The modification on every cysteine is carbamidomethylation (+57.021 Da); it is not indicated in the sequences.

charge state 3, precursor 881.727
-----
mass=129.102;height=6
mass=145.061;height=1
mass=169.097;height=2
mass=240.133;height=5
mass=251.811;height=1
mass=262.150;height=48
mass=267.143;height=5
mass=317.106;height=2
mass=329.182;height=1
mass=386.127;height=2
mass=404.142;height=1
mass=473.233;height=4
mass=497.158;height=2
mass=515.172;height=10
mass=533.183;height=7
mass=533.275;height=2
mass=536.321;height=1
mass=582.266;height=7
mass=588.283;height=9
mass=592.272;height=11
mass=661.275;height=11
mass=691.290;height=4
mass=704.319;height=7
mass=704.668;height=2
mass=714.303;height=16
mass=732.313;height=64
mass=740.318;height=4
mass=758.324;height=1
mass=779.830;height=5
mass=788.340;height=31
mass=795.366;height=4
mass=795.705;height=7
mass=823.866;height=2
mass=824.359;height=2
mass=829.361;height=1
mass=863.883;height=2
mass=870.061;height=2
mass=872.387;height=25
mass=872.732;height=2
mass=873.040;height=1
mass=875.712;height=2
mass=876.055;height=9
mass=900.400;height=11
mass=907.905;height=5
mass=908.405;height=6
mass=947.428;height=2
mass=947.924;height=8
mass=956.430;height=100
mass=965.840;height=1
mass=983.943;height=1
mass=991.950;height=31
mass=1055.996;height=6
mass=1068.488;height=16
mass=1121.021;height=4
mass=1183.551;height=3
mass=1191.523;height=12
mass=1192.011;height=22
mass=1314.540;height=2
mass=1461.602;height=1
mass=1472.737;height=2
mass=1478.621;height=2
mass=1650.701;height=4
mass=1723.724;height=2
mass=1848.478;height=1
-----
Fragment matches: b2 (145.061) | internal-AP (169.097) | internal-APA (240.133) | y2 (262.150) | y4(2+) (267.143) | b4 (317.106) | internal-EKA (329.182) | b5-18 (386.127) | b5 (404.142) | b6-18 (515.172) | b6 (533.183) | y4 (533.275) | b7 (661.275) | y13(2+) (691.290) | a8 (704.319) | b8-18 (714.303) | b8 (732.313) | y15-17(2+) (779.830) | y15(2+) (788.340) | y24(3+) (795.366) | y24(3+)+i (795.705) | y16(2+) (823.866) | b9 (829.361) | y17-17(2+) (863.883) | y17(2+) (872.387) | precursor-18(3+) (875.712) | precursor-17(3+) (876.055) | b10 (900.400) | y18(2+) (907.905) | y18(2+)+i (908.405) | y19-18(2+) (947.428) | y19-17(2+) (947.924) | y19(2+) (956.430) | y20(2+) (991.950) | y21(2+) (1055.996) | b12 (1068.488) | y24-18(2+) (1183.551) | b25(2+) (1191.523) | y14-17 (1461.602) | y14 (1478.621)
Candidates, best first: {"SGDGSEKAPAPAPPPSGSTSCGDRDSR": "confident"}
Monoisotopic mass: 2642.1627 Da; Protein: Splicing factor, arginine/serine-rich 19 (SCAF1, Q9H7N4); Protein's organism: Homo sapiens; Neutral mass: 2642.159 Da

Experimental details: Taxon: Homo sapiens. Experimental condition: extract: whole proteome; method: triplex SILAC (light/medium/heavy), basic reversed-phase fractionation, Q Exactive; silac mix: light lenalidomide 1 uM, medium lenalidomide 10 uM, heavy DMSO; fraction: 07. The protease here was trypsin. Dissociation method: HCD.